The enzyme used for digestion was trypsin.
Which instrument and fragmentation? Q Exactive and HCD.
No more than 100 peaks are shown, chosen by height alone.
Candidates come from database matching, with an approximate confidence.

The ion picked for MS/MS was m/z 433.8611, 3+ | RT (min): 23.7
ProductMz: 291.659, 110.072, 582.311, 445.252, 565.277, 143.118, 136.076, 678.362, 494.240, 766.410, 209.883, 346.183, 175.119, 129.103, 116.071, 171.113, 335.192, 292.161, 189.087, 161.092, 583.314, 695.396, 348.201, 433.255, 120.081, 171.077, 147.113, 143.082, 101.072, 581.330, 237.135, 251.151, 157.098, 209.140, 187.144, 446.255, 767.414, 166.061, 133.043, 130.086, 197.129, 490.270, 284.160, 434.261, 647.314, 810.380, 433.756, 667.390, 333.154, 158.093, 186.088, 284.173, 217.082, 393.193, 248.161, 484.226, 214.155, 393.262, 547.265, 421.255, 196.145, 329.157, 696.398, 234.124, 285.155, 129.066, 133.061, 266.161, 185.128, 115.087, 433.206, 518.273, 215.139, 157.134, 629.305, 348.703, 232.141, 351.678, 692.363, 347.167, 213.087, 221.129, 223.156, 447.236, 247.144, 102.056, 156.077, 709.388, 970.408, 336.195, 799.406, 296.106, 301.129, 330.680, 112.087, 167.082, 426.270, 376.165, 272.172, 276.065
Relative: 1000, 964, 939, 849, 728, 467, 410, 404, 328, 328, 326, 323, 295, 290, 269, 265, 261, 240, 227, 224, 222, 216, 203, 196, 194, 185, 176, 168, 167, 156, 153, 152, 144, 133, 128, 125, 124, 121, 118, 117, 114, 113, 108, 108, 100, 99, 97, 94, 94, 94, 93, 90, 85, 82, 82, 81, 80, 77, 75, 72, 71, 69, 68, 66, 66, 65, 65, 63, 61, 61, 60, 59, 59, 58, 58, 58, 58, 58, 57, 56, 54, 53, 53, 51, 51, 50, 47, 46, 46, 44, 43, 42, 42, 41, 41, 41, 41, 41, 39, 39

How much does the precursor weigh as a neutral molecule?
1298.561 Da, the result of (m/z minus 1.00728) times 3.

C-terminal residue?
Lysine, symbol K.

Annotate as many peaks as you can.
imm(E) 102.056; imm(H) 110.072; y1-H2O 129.103; y1-NH3 130.086; imm(C(cam)) 133.043; imm(Y) 136.076; y1 147.113; a2 187.144; b2-H2O 197.129; b2 215.139; y2-H2O 266.161; y2 284.173; y3 447.236; y4 518.273; y5-H2O 629.305; y5 647.314; y6 810.380; y7 970.408

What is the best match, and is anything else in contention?
* ITDC(cam)YEAYHK [secure, 99%]
Another precursor seems to contribute: VGQFVSTK/2 at m/z 433.24, with b2 157.098; y2 248.161; b3 285.155; y3 335.192; y4 434.261; y5 581.330; y6 709.388; y7 766.410